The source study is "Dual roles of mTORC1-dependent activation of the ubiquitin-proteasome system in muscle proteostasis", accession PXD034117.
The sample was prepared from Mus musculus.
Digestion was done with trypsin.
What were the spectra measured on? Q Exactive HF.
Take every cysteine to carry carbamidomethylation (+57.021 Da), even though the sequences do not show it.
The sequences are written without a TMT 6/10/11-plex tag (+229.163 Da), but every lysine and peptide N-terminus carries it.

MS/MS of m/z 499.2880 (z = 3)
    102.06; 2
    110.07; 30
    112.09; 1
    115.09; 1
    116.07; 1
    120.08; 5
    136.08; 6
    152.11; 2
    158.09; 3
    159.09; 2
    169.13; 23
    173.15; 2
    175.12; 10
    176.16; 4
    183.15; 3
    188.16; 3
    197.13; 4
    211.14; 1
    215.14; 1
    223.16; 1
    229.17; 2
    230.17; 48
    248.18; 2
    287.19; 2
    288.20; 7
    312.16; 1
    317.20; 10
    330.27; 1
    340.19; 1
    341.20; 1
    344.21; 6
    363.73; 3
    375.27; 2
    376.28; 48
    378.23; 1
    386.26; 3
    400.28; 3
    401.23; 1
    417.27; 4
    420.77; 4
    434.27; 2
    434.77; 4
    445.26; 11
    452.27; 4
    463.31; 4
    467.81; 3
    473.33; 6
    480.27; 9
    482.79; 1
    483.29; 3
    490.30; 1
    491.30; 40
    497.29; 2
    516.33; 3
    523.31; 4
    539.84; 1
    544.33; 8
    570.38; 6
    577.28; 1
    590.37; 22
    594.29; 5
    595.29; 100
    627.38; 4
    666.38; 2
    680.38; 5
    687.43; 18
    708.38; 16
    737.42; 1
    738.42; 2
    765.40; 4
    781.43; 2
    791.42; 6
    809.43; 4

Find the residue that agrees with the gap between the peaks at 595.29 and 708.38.
The residue matching the gap of 113.09 is leucine or isoleucine (L/I), residue mass 113.08.

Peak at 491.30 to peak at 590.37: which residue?
The observed gap, 99.07, agrees with the residue mass of valine (V), 99.07.

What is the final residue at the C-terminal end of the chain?
K (lysine).

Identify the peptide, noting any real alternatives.
SYDLTPVDK, near certain

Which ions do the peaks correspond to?
b3 (595.29), y1 (376.28), whole tag (230.17), y2 (491.30), internal PV-CO (169.13), y3 (590.37), y4 (687.43), b4 (708.38), b1 (317.20), b2 (480.27), y4^2 (344.21), b5-H2O (791.42), imm Y (136.08), a4 (680.38), internal PV (197.13), a2 (452.27), b5 (809.43), a5 (781.43), b3-H2O (577.28), internal PVD (312.16), internal LT (215.14)

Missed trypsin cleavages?
No missed sites.

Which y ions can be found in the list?
y1, y2, y3 and y4.